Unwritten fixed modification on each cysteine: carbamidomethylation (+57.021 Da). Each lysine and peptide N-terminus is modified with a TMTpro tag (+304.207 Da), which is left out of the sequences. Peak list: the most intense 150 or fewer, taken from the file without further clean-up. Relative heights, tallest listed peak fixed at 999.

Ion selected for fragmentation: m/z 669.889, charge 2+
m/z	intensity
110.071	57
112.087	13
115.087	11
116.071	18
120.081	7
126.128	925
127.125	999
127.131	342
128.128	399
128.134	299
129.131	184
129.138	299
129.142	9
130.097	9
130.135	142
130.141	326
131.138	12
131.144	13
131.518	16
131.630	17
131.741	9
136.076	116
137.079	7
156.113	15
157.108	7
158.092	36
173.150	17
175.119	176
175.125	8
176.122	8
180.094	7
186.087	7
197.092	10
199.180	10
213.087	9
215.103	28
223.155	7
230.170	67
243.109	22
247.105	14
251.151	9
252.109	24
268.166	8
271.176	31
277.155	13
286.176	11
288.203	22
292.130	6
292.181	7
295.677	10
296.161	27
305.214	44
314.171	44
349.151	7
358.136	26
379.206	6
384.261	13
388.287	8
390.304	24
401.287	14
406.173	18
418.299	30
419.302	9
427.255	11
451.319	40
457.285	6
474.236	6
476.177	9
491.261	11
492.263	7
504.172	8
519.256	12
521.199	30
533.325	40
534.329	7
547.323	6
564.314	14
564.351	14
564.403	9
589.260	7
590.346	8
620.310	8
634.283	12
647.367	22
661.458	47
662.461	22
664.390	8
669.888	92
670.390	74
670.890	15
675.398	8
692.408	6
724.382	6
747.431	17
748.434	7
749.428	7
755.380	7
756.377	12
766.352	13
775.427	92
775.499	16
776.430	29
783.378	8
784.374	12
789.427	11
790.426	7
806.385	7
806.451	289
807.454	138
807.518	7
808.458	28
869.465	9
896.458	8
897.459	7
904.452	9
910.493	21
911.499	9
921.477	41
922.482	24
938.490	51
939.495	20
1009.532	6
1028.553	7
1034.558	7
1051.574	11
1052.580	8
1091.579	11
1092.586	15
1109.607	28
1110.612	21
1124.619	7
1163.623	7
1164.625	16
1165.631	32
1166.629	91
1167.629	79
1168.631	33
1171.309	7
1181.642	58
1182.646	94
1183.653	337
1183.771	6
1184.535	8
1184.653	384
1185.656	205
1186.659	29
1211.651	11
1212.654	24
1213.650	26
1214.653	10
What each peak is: y1 +R (175.119), y2 +L (288.203), y3 +I (401.287), y4 +Y (564.351), y5 +Q (692.408), y6 +G (749.428), y7 +G (806.451), y8 +D (921.477), b1 +I (418.299), b2 +D (533.325), b3 +G (590.346), b4 +G (647.367), b5 +Q (775.427), b6 +Y (938.490), b7 +I (1051.574), y1-H2O (157.108), y1-NH3 (158.092), y2-NH3 (271.176), y3-NH3 (384.261), y4-NH3 (547.323), y7-NH3 (789.427), y8-NH3 (904.452), a1 (390.304), a5 (747.431), a6 (910.493), prec^2 (669.888), GGQ internal (243.109), GQY internal (349.151), DGGQ internal (358.136), GGQY internal (406.173), R-NH3 immonium (112.087), Y immonium (136.076), tag ion (305.214), tag reporter (126.128), tag reporter (127.125), tag reporter (127.131), tag reporter (128.128), tag reporter (128.134), tag reporter (129.131), tag reporter (129.138), tag reporter (129.142), tag reporter (130.135), tag reporter (130.141), tag reporter (131.138), tag reporter (131.144), Y immonium+i (137.079), y1+i (176.122), b1+i (419.302), b2+i (534.329), prec^2+i (670.390), prec^2+2i (670.890), a5+i (748.434), b5+i (776.430), y7-NH3+i (790.426), y7+i (807.454), y7+2i (808.458), a6+i (911.499), y8+i (922.482), b6+i (939.495), b7+i (1052.580)
Assignment: IDGGQYILR - 99%
Protein: Titin (TTN, Q8WZ42)
Position in protein: 24618-24626
Residues the ladder does not order: none

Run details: This sample is of Homo sapiens origin. The proteins had been digested by trypsin. Acquired on Orbitrap Exploris 480 with HCD.